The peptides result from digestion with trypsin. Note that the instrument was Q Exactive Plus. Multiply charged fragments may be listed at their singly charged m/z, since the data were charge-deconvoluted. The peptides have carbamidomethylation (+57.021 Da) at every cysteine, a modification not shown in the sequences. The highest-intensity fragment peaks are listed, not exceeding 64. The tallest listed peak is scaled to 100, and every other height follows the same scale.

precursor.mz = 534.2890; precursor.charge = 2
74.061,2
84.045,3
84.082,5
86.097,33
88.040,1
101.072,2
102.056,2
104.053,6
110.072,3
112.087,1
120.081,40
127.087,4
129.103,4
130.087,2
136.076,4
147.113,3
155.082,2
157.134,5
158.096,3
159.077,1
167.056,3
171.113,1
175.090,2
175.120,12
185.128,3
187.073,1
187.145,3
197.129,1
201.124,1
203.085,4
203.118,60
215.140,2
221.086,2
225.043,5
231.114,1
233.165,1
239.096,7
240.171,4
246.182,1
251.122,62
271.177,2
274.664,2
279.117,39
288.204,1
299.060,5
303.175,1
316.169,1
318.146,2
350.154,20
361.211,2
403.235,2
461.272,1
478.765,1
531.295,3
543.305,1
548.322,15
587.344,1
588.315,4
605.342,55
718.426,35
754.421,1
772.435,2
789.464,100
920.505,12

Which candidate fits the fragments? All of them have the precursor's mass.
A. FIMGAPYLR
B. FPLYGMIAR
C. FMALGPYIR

C.

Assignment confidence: secure, 99%
Ions assigned:
86.097: L/I immonium
104.053: M immonium
112.087: R-NH3 immonium
120.081: F immonium
127.087: internal GP-CO
136.076: Y immonium
155.082: internal GP
157.134: internal AL-CO
171.113: internal LG
175.090: internal MA-CO
175.120: y1
185.128: internal AL
203.085: internal MA
251.122: a2
271.177: y2-NH3
274.664: y4^2
279.117: b2
288.204: y2
303.175: y5^2
316.169: internal MAL
318.146: internal GPY
350.154: b3
531.295: y4-NH3
548.322: y4
588.315: y5-NH3
605.342: y5
718.426: y6
772.435: y7-NH3
789.464: y7
920.505: y8